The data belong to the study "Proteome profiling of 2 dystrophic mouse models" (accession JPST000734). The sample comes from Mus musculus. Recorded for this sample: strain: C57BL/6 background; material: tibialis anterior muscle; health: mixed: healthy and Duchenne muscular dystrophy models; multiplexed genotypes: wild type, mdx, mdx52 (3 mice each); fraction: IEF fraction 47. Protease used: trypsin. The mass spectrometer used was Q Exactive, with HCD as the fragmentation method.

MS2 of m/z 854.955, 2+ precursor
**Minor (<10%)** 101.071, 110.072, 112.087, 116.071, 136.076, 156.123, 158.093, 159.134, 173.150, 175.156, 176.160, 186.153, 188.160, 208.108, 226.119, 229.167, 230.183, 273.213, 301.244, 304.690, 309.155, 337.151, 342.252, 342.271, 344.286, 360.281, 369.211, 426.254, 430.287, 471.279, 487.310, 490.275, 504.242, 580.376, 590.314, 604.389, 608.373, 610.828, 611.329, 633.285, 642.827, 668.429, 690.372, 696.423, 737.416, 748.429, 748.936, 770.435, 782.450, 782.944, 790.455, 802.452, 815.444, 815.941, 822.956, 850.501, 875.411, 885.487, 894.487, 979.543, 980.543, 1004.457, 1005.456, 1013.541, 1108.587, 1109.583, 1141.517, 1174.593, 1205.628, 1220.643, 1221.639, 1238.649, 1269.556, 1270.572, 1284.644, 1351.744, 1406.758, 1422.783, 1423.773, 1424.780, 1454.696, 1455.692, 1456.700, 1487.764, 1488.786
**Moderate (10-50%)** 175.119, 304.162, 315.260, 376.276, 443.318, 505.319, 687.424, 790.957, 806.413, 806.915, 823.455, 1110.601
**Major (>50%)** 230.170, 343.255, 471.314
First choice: (tmt)-IQPQM(ox)DM(ox)VEK(tmt) 99%
Elemental formula: C67[13C]8H127N15[15N]2O23S2
Calculated monoisotopic mass: 1707.8941 Da
Matched intensity: 55%
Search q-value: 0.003
Species: Mus musculus
Order taken from the database: P3-Q4, M5-M7
Peak annotations: 101.071 is imm. Q; 230.170 is cleaved tag; 315.260 is a1; 343.255 is b1; 376.276 is y1; 443.318 is a2; 471.314 is b2; 487.310 is y2-H2O; 505.319 is y2; 604.389 is y3; 668.429 is a4; 687.424 is y4-CH4SO; 696.423 is b4; 802.452 is y5-CH4SO; 822.956 is prec-CH4SO²⁺; 823.455 is prec-CH4SO²⁺ iso1; 894.487 is b6-CH4SO; 1174.593 is y8-CH4SO